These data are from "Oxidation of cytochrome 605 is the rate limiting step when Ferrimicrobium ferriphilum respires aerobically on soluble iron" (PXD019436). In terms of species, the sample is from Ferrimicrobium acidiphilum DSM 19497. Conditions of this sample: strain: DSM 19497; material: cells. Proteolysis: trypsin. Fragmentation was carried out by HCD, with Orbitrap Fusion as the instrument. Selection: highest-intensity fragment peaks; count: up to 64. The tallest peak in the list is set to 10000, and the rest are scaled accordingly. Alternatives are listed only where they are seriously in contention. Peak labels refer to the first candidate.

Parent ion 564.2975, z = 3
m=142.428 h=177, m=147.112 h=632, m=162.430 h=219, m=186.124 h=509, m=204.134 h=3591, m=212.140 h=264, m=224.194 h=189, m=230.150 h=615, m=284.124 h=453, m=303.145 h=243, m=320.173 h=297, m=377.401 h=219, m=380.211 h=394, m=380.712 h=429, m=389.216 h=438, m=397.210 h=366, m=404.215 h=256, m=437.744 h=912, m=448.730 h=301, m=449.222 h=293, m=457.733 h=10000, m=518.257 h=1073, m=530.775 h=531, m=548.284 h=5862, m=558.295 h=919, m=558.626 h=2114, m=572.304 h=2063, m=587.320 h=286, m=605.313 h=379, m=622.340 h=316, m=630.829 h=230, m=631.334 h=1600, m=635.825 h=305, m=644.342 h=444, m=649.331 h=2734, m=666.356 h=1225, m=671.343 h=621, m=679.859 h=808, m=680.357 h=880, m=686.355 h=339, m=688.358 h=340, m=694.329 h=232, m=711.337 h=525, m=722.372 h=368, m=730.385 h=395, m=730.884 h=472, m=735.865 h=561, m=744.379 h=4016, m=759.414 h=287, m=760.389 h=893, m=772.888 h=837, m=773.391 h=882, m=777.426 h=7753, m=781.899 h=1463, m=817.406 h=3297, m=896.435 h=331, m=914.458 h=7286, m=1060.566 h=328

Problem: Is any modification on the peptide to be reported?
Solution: No, none to report.

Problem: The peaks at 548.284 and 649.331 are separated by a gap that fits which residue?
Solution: Gap 101.047: threonine (T), residue mass 101.048.

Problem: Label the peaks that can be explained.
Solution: 457.733 is y9++, 777.426 is b6+, 914.458 is y9+, 548.284 is b4+, 744.379 is b13++, 204.134 is y2+, 817.406 is y8+, 649.331 is b5+, 558.626 is p-NH3+++, 572.304 is y11++, 631.334 is y6+, 518.257 is y5+, 558.295 is p-H2O+++, 437.744 is b7++, 760.389 is y7+, 773.391 is b14++ M+1, 680.357 is b12++ M+1, 772.888 is b14++, 679.859 is b12++, 147.112 is y1+, 671.343 is b12-NH3++, 230.150 is internal TK, 735.865 is b13-NH3++, 530.775 is b9++, 186.124 is y2-H2O+, 284.124 is internal PGE, 644.342 is b11++, 389.216 is b6++, 380.211 is b6-H2O++, 397.210 is internal PGEI, 686.355 is y13++, 635.825 is b11-NH3++, 448.730 is y9-H2O++, 320.173 is b2+, 449.222 is y9-NH3++, 759.414 is b6-H2O+, 587.320 is b10++, 212.140 is internal TK-H2O, 404.215 is y4+, 303.145 is b2-NH3+

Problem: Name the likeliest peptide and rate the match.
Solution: YRLDTKPGEINAEGK
How sure: 99%

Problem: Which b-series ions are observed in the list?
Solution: b2, b4, b5, b6, b7, b9, b10, b11, b12, b13 and b14.

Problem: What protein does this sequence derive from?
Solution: Lipoprotein (FEAC_11300, A0A0D8FY41), residues 178 to 192.

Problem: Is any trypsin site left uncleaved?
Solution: 1 missed: after R2.